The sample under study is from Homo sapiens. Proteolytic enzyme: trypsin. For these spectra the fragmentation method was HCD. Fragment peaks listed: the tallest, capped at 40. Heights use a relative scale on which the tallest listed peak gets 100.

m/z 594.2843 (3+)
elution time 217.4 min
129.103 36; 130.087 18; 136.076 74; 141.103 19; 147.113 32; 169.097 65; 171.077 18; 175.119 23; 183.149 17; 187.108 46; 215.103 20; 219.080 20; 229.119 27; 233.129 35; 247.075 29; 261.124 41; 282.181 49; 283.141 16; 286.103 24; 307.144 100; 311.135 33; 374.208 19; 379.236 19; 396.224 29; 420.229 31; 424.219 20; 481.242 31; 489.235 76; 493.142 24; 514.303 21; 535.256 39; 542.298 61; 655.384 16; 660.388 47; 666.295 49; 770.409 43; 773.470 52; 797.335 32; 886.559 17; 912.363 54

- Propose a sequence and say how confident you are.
  PALPYLDVDMMDIC[Carbamidomethyl]K - confident

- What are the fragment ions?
  147.113,y(1)
307.144,y(2)
420.229,y(3)
535.256,y(4)
666.295,y(5)
797.335,y(6)
912.363,y(7)
169.097,b(2)
282.181,b(3)
379.236,b(4)
542.298,b(5)
655.384,b(6)
770.409,b(7)
129.103,y(1)-H2O
130.087,y(1)-NH3
141.103,a(2)
514.303,a(5)
187.108,int. DV-CO
215.103,int. DV
219.080,int. DM-CO
229.119,int. LD
233.129,int. PY-CO
247.075,int. DM
261.124,int. PY
374.208,int. LPY
489.235,int. PYLD
493.142,int. DMMD
136.076,imm Y

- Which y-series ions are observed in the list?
  y1, y2, y3, y4, y5, y6 and y7.